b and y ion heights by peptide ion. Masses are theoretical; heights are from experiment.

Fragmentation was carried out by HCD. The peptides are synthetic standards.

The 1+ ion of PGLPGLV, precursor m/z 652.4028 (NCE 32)
155.081(24) (b2)
231.170(10) (y2)
268.166(50) (b3)
288.192(3) (y3)
365.218(5) (b4)
385.245(100) (y4)
422.240(9) (b5)
498.329(6) (y5)
535.324(14) (b6)

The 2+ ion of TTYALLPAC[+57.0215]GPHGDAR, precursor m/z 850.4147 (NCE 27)
175.119(2) (y1)
203.103(1) (b2)
246.156(6) (y2)
366.166(3) (b3)
418.204(2) (y4)
437.203(13) (b4)
519.233(9) (y10^2+)
550.287(15) (b5)
575.775(5) (y11^2+)
632.317(2) (y12^2+)
652.316(2) (y6)
663.371(7) (b6)
667.835(3) (y13^2+)
709.338(2) (y7)
749.367(4) (y14^2+)
869.368(3) (y8)
940.405(3) (y9)
1037.458(100) (y10)
1150.542(18) (y11)
1263.626(6) (y12)
1282.625(1) (b12)
1334.663(3) (y13)
1454.673(2) (b14)

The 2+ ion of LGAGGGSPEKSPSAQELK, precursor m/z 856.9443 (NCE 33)
147.113(22) (y1)
171.113(15) (b2)
242.150(4) (b3)
260.197(52) (y2)
299.171(7) (b4)
356.193(7) (b5)
389.239(15) (y3)
413.214(7) (b6)
500.246(19) (b7)
517.298(11) (y4)
588.335(11) (y5)
607.325(22) (y11^2+)
650.841(11) (y12^2+)
662.828(11) (b15^2+)
675.367(4) (y6)
679.352(7) (y13^2+)
707.862(11) (y14^2+)
726.342(11) (b9)
727.350(30) (b16^2+)
736.373(41) (y15^2+)
771.892(26) (y16^2+)
772.420(74) (y7)
783.892(7) (b17^2+)
800.402(33) (y17^2+)
854.437(11) (b10)
859.452(56) (y8)
941.469(26) (b11)
987.547(19) (y9)
1116.589(7) (y10)
1125.553(7) (b13)
1196.591(15) (b14)
1213.642(100) (y11)
1300.674(11) (y12)
1324.649(7) (b15)
1357.696(7) (y13)
1453.692(11) (b16)

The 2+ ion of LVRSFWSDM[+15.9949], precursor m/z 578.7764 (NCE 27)
166.053(100) (y1)
213.160(31) (b2)
281.080(63) (y2)
368.112(45) (y3)
369.261(100) (b3)
456.293(30) (b4)
496.253(15) (b8^2+)
554.192(20) (y4)
603.361(31) (b5)
701.260(29) (y5)
788.292(52) (y6)
789.441(78) (b6)
876.473(48) (b7)
944.393(63) (y7)
991.500(75) (b8)
1043.462(99) (y8)

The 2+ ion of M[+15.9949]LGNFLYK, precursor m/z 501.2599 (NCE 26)
147.113(17) (y1)
261.127(17) (b2)
310.176(29) (y2)
318.148(2) (b3)
423.260(8) (y3)
570.329(6) (y4)
579.260(4) (b5)
684.372(7) (y5)
692.344(3) (b6)
741.393(100) (y6)
854.477(19) (y7)

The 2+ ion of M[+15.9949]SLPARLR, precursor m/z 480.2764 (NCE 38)
175.119(100) (y1)
235.075(18) (b2)
258.174(4) (y4^2+)
288.203(8) (y2)
306.701(36) (y5^2+)
348.159(7) (b3)
363.243(15) (y6^2+)
406.759(19) (y7^2+)
515.341(5) (y4)
612.394(48) (y5)
725.478(5) (y6)
785.434(3) (b7)
812.510(6) (y7)

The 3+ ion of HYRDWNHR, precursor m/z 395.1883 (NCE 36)
156.593(5) (y2^2+)
175.119(100) (y1)
229.119(16) (b3^2+)
286.632(6) (b4^2+)
301.130(12) (b2)
312.178(21) (y2)
426.221(22) (y3)
436.694(6) (b6^2+)
523.749(26) (y7^2+)
572.258(14) (b4)
612.300(23) (y4)
727.327(18) (y5)
872.380(18) (b6)

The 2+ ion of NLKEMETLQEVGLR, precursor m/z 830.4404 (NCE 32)
175.119(10) (y1)
228.134(15) (b2)
345.224(13) (y3)
356.229(6) (b3)
444.293(14) (y4)
485.272(28) (b4)
573.336(11) (y5)
616.312(7) (b5)
701.394(19) (y6)
716.877(54) (y12^2+)
745.355(4) (b6)
773.419(6) (y13^2+)
814.478(19) (y7)
846.403(2) (b7)
915.526(38) (y8)
959.487(2) (b8)
1044.568(41) (y9)
1175.609(72) (y10)
1216.588(1) (b10)
1304.651(100) (y11)
1315.656(2) (b11)
1432.746(28) (y12)

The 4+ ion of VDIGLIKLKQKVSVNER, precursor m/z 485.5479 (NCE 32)
215.103(26) (b2)
352.190(2) (y6^2+)
385.208(4) (b4)
416.238(6) (y7^2+)
443.605(5) (y11^3+)
480.267(3) (y8^2+)
481.300(11) (y12^3+)
517.273(16) (y4)
518.995(10) (y13^3+)
538.002(100) (y14^3+)
544.315(10) (y9^2+)
575.696(56) (y15^3+)
600.857(18) (y10^2+)
604.305(44) (y5)
614.039(59) (y16^3+)
618.906(5) (b11^2+)
664.904(35) (y11^2+)
703.373(48) (y6)
721.446(31) (y12^2+)
777.988(7) (y13^2+)
806.499(65) (y14^2+)
831.468(10) (y7)
959.527(7) (y8)
1087.622(3) (y9)
1200.706(2) (y10)

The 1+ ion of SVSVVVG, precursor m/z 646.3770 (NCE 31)
175.108(11) (y2)
187.108(92) (b2)
274.140(66) (b3)
274.176(13) (y3)
373.208(100) (b4)
472.277(61) (b5)
571.345(5) (b6)

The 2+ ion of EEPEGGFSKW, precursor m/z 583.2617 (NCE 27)
205.097(8) (y1)
259.092(10) (b2)
333.192(3) (y2)
420.224(3) (y3)
454.219(100) (y8^2+)
567.293(2) (y4)
624.314(3) (y5)
681.336(15) (y6)
810.378(6) (y7)
907.431(33) (y8)

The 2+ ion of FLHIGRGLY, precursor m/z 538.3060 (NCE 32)
182.081(6) (y1)
261.160(3) (b2)
391.227(1) (b7^2+)
398.219(26) (b3)
408.230(100) (y7^2+)
447.769(4) (b8^2+)
464.772(11) (y8^2+)
511.303(2) (b4)
565.309(44) (y5)
678.393(58) (y6)
815.452(42) (y7)
894.531(1) (b8)
928.536(2) (y8)

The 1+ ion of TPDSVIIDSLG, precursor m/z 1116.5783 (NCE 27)
199.108(2) (b2)
314.135(5) (b3)
401.167(13) (b4)
500.235(69) (b5)
504.266(2) (y5)
613.319(100) (b6)
617.350(6) (y6)
726.403(44) (b7)
841.430(47) (b8)
928.462(26) (b9)
1015.531(2) (y10)
1041.546(22) (b10)

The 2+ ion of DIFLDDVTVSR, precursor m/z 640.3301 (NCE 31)
175.119(3) (y1)
229.118(50) (b2)
262.151(8) (y2)
361.219(6) (y3)
376.187(40) (b3)
452.740(2) (y8^2+)
462.267(22) (y4)
489.271(3) (b4)
526.275(5) (y9^2+)
561.336(21) (y5)
582.817(7) (y10^2+)
676.362(27) (y6)
791.389(100) (y7)
904.473(61) (y8)
1018.509(1) (b9)
1051.542(53) (y9)